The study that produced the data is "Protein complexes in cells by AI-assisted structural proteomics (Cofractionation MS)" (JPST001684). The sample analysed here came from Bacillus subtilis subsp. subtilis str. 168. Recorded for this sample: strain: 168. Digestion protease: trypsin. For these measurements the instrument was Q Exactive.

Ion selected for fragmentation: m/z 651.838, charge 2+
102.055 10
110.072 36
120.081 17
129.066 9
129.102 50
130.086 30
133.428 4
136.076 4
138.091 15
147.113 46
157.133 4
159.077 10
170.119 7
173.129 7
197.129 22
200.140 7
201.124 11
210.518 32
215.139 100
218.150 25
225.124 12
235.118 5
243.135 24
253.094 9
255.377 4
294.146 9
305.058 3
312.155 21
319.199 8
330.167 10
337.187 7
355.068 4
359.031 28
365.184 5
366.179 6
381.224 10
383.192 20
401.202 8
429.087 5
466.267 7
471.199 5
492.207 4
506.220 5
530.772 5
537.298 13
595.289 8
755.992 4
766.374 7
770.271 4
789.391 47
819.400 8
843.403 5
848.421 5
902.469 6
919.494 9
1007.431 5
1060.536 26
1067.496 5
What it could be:
- ELSALHDAFTAK - secure
PTMs: none
Elemental formula: C58H91N15O19
Calculated monoisotopic mass: 1301.6616 Da
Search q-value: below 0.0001
Residues the ladder does not order: E1-L2, H6-D7
Peak labels: 102.055 a_1, 110.072 imm. H, 120.081 imm. F, 129.102 y_1-H2O, 130.086 y_1-NH3, 147.113 y_1, 159.077 internal-SA, 200.140 y_2-H2O, 201.124 y_2-NH3, 215.139 a_2, 218.150 y_2, 225.124 b_2-H2O, 243.135 b_2, 253.094 internal-HD, 312.155 b_3-H2O, 319.199 y_3, 330.167 b_3, 366.179 internal-LHD, 383.192 b_4-H2O, 401.202 b_4, 466.267 y_4, 471.199 internal-HDAF, 530.772 y_10++, 537.298 y_5, 766.374 b_7, 789.391 y_7, 819.400 b_8-H2O, 902.469 y_8, 1060.536 y_10, 1067.496 b_10-H2O